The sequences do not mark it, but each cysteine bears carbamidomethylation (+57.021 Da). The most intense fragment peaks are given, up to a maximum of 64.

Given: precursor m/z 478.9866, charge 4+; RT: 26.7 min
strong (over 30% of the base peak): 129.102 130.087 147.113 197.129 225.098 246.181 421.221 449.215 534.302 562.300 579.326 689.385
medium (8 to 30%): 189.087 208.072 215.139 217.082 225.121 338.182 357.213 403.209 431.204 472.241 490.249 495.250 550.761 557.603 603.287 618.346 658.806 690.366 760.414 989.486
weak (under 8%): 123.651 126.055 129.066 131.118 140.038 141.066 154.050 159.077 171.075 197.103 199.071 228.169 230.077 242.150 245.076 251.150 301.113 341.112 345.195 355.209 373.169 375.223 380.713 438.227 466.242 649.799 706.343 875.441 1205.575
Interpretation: ELSHLQSENDAAKDEVK
Estimated confidence: 99%
Modifications: none; Matched intensity: 71%; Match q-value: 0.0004; Precursor neutral mass: 1911.917 Da; Stretches of unproven order: E1-L2, S3-Q6, S7-E8
What each peak is:
  129.10 y1-H2O
  130.09 y1-NH3
  147.11 y1
  189.09 internal SE-CO
  197.10 internal SH-CO
  199.07 internal SE-H2O
  215.14 a2
  217.08 internal SE
  225.10 internal SH
  225.12 b2-H2O
  228.17 y2-H2O
  230.08 internal ND
  242.15 internal LQ
  245.08 internal DE
  246.18 y2
  251.15 internal HL
  301.11 internal NDA
  338.18 internal LSH
  345.20 y6++
  357.21 y3-H2O
  373.17 internal KDE
  375.22 y3
  380.71 y7++
  438.23 y8++
  449.22 b4-H2O
  466.24 internal SHLQ
  472.24 y4-H2O
  490.25 y4
  495.25 y9++
  550.76 y10-H2O++
  557.60 y15+++
  562.30 b5-H2O
  603.29 y11++
  618.35 y5
  658.81 y12-NH3++
  689.39 y6
  760.41 y7
  875.44 y8
  989.49 y9
  1205.58 y11

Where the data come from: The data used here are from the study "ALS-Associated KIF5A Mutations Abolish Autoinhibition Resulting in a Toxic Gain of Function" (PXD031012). The sample originates from Homo sapiens. Experimental condition: strain: SK-N-AS; material: cell lysate; genotype: V5-KIF5A wild type; treatment: anti-V5 immunoprecipitation; time: 24 h after transfection; extract: V5 immunoprecipitate eluate; method: nanoLC C18, positive mode, DDA, Q Exactive. Enzymatic digestion was performed using trypsin.